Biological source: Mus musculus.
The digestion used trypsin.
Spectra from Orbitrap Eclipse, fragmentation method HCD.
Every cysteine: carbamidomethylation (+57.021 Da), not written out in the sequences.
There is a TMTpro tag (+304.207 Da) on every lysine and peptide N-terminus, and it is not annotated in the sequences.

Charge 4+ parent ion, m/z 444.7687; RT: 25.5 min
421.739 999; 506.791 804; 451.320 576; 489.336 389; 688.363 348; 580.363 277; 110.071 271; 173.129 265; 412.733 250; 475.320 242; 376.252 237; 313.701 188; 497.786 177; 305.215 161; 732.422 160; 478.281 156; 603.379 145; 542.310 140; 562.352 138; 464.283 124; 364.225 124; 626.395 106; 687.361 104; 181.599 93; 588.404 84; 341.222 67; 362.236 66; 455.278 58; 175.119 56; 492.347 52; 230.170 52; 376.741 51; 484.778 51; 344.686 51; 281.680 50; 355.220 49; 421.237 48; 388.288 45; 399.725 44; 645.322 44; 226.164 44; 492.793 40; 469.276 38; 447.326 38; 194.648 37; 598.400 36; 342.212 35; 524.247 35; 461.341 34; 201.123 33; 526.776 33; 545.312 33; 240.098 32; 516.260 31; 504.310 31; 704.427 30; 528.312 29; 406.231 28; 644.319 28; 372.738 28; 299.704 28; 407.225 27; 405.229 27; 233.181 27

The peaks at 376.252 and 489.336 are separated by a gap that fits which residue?
The observed gap, 113.084, agrees with the residue mass of leucine or isoleucine (L/I), 113.084.

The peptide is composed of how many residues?
11 residues in total.

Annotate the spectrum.
imm(H)	110.07
y1^2	226.16
y2-H2O^2	281.68
tag ion	305.22
b3^2	313.70
b4-H2O^2	355.22
b4^2	364.23
b1	376.25
b5-H2O^2	412.73
b5^2	421.74
y1	451.32
a2	461.34
b6-H2O^2	469.28
b6^2	478.28
b2	489.34
b7-H2O^2	497.79
b7^2	506.79
b8^2	542.31
y2-H2O	562.35
y2	580.36
a3	598.40
b3	626.40

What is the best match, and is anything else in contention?
AIHTDLGALEK
Match confidence: 0.99
Other contenders: -

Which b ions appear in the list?
b1, b2, b3, b4, b5, b6, b7 and b8.

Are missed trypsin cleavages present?
No missed sites.

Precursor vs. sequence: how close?
The calculated value is m/z 444.7682, and the resulting error is +1.0 ppm.